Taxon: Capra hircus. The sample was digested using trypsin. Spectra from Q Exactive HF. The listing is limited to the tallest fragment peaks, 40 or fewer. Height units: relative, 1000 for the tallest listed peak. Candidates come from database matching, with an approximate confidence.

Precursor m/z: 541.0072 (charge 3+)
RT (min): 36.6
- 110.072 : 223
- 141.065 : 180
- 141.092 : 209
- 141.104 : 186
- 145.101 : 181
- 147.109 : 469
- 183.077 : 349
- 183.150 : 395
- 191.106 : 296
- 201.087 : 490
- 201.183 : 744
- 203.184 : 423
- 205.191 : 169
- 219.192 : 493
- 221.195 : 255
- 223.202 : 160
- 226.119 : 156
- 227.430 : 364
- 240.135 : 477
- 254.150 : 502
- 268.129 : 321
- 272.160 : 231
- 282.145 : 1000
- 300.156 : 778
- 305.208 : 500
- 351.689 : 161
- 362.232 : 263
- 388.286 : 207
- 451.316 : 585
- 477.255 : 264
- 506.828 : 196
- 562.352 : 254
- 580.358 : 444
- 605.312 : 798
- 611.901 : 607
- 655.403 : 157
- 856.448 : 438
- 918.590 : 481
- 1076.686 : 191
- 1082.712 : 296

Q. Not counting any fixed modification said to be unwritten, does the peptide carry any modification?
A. Yes, the peptide has acetylation on the N-terminus, an iTRAQ 8-plex tag on K7 and an iTRAQ 8-plex tag on K9.

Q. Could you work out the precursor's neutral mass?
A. The m/z less the proton mass (1.00728), all multiplied by 3, is 1620.000 Da.

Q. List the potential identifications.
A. (ac)-ASVVPLK(itraq8)EK(itraq8)
Confidence: confident, 99%
Also possible: none found

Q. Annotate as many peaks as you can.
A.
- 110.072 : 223 ?
- 141.065 : 180 ?
- 141.092 : 209 ?
- 141.104 : 186 ?
- 145.101 : 181 ?
- 147.109 : 469 ?
- 183.077 : 349 b2-H2O
- 183.150 : 395 ?
- 191.106 : 296 ?
- 201.087 : 490 b2
- 201.183 : 744 ?
- 203.184 : 423 ?
- 205.191 : 169 ?
- 219.192 : 493 ?
- 221.195 : 255 ?
- 223.202 : 160 ?
- 226.119 : 156 ?
- 227.430 : 364 ?
- 240.135 : 477 ?
- 254.150 : 502 ?
- 268.129 : 321 ?
- 272.160 : 231 a3
- 282.145 : 1000 b3-H2O
- 300.156 : 778 b3
- 305.208 : 500 ?
- 351.689 : 161 ?
- 362.232 : 263 ?
- 388.286 : 207 ?
- 451.316 : 585 y1
- 477.255 : 264 ?
- 506.828 : 196 y3++
- 562.352 : 254 y2-H2O
- 580.358 : 444 y2
- 605.312 : 798 ?
- 611.901 : 607 y5++
- 655.403 : 157 ?
- 856.448 : 438 ?
- 918.590 : 481 ?
- 1076.686 : 191 ?
- 1082.712 : 296 ?

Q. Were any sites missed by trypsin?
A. 1 (after K7).

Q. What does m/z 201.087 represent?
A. At m/z 201.087 the ion is b2, which denotes the first 2 residues (AS), charge 1+.

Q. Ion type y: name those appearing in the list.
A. y1, y2, y3 and y5.